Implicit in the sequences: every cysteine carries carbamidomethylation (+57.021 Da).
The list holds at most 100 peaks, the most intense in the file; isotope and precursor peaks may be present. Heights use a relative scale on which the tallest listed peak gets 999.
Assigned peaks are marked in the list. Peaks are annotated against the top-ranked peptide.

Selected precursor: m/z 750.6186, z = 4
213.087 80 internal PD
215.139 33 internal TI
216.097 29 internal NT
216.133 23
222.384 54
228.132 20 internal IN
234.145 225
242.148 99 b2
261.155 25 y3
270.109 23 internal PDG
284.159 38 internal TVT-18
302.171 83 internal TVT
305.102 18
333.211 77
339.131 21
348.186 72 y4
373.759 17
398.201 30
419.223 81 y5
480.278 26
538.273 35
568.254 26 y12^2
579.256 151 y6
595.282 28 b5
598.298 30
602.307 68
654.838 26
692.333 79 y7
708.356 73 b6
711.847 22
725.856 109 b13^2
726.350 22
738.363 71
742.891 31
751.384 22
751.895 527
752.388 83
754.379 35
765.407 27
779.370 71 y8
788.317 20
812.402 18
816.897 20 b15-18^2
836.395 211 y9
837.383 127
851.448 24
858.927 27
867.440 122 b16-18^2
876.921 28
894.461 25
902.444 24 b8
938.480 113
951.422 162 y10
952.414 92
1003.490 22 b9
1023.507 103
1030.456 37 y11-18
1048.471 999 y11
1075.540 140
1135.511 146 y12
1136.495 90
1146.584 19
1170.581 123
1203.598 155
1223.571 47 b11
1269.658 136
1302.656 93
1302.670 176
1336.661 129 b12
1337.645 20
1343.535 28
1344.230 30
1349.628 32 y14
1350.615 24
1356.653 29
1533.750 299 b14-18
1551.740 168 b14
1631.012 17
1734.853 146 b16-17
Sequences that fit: {"LQTDHIGHTGYINTVTISPDGSLCASGGK": 0.99}
Modifications: only the fixed ones
Precursor mass error: -0.1 ppm
Cleavages seen: 20 of 28
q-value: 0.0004
Taxon: Verticillium dahliae

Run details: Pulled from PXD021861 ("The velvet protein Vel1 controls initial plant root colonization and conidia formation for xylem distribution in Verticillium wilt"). Sampled organism(s): Verticillium dahliae JR2. Mycelium grown 72 h in potato dextrose medium; lysate GFP-Trap pull-down, glycine elution, chloroform-methanol precipitation, RapiGest, trypsin digestion, StageTip cleanup; nanoLC on PepMap C18 50 cm column, Q Exactive HF, HCD, label-free quantification. Proteins were proteolysed with trypsin. Mass spectrometer: Q Exactive HF. These are deconvoluted peaks, so an ion of higher charge, the precursor included, can appear at its 1+ m/z.